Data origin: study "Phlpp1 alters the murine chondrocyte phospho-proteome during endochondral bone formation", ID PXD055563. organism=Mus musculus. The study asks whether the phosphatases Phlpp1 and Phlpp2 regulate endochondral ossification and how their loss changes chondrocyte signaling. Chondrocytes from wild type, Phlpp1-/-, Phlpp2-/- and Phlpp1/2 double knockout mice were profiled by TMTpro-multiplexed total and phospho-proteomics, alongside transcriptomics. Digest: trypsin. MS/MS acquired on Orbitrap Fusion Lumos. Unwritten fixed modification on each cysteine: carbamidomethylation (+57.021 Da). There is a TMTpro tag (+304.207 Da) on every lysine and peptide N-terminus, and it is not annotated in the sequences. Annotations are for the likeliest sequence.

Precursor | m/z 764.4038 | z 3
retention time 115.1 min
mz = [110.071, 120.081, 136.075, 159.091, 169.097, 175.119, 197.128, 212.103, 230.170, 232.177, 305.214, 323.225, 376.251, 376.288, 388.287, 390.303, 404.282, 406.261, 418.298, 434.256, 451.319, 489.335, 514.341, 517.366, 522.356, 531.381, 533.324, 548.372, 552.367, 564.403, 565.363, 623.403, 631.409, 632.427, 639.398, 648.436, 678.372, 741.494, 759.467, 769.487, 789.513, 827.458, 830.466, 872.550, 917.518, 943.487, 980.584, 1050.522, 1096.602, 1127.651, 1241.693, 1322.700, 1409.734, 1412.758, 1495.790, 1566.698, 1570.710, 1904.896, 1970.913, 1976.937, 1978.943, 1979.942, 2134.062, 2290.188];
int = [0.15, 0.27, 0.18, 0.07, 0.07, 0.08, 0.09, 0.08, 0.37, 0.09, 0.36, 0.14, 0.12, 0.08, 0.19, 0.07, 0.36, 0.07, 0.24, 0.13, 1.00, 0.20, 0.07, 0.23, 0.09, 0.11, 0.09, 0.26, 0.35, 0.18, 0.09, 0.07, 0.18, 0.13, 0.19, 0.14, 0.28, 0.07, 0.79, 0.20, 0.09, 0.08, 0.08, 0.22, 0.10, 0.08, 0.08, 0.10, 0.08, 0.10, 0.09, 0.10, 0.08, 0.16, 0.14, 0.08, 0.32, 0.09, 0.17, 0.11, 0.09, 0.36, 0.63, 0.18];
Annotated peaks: 451.32 (y1), 305.21 (tag ion), 120.08 (Imm-F), 136.08 (Imm-Y), 434.26 (b1), 533.32 (b2), 565.36 (y2), 1409.73 (y9), 159.09 (Imm-W), 406.26 (a1)
Likeliest peptide: EVWYFGLQYVDNK and a sodium ion in place of a proton (+21.982 Da), position not fixed by the fragments
Reliability: 0.30
Other possibilities: another sequence or form - 0.70
Measured neutral mass: 2290.190 Da